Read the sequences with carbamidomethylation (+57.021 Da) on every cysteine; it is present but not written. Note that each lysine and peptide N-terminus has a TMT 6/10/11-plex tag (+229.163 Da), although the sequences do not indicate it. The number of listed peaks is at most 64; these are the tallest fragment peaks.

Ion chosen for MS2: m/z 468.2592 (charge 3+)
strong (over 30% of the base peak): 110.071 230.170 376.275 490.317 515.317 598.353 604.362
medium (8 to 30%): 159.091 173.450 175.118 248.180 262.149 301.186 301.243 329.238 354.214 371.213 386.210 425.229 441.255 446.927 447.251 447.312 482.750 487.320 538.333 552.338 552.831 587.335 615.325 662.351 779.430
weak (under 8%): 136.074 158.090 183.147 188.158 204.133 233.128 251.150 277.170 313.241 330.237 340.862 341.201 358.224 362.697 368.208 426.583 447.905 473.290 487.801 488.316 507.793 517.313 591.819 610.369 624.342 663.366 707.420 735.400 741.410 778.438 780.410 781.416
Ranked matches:
#1 VWM(ox)HNNK [firm]
Elemental formula: C57[13C]8H101N15[15N]2O15S
Calculated mass: 1401.7593 Da
Precursor error: -2.5 ppm
Share of listed intensity explained: 60%
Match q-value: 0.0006
Observed mass: 1401.756 Da
Residues whose order the peaks leave open: none
Matched peaks:
- tag ion, 230.170
- imm. H, 110.071
- y3, 604.362
- b3-64, 598.353
- y1, 376.275
- b2, 515.317
- y2, 490.317
- b1, 329.238
- a1, 301.243
- y3-17, 587.335
- precursor-64^3, 446.927
- b3, 662.351
- a2, 487.320
- y4^2, 371.213
- imm. W, 159.091
- y4-17^2, 362.697
- y2-17, 473.290

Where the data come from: The sample material stems from Arabidopsis thaliana. Conditions of this sample: material: seedling. Protein digestion was performed with trypsin. The peptide ions were fragmented by HCD; the mass spectrometer was Q Exactive.